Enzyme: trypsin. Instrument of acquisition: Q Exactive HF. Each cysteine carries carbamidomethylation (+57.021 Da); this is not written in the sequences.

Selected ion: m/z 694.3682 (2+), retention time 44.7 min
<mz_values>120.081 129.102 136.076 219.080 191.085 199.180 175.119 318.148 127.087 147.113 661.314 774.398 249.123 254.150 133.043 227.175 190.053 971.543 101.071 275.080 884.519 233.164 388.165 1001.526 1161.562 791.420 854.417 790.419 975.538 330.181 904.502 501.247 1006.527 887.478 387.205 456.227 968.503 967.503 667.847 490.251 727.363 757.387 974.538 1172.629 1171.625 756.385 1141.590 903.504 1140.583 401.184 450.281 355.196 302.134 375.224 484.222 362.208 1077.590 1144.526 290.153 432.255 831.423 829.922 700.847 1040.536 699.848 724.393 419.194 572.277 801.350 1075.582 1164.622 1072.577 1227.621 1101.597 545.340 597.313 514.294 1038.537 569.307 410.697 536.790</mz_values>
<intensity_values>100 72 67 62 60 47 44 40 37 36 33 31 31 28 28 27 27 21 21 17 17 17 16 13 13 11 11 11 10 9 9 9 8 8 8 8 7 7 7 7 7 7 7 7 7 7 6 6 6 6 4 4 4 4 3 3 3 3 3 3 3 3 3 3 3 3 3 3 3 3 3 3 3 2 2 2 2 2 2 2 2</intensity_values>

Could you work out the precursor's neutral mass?
(m/z − 1.00728) × 2 = 1386.722 Da.

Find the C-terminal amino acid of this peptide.
The residue is lysine (K).

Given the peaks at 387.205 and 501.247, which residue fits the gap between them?
gap=114.042; residue=asparagine (N); residue mass=114.043

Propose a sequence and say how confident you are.
#1 ILCNLLGNDVEK | 0.99

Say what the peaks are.
m/z 129.102: y1-H2O
m/z 199.180: a2
m/z 147.113: y1
m/z 661.314: y6
m/z 774.398: y7
m/z 133.043: C(cam) immonium
m/z 227.175: b2
m/z 388.165: LCN internal
m/z 1001.526: y9
m/z 1161.562: y10
m/z 501.247: b4
m/z 887.478: y8
m/z 387.205: b3
m/z 490.251: y4
m/z 756.385: y7-H2O
m/z 375.224: y3
m/z 484.222: b4-NH3
m/z 1144.526: y10-NH3
m/z 572.277: y10-H2O(2+)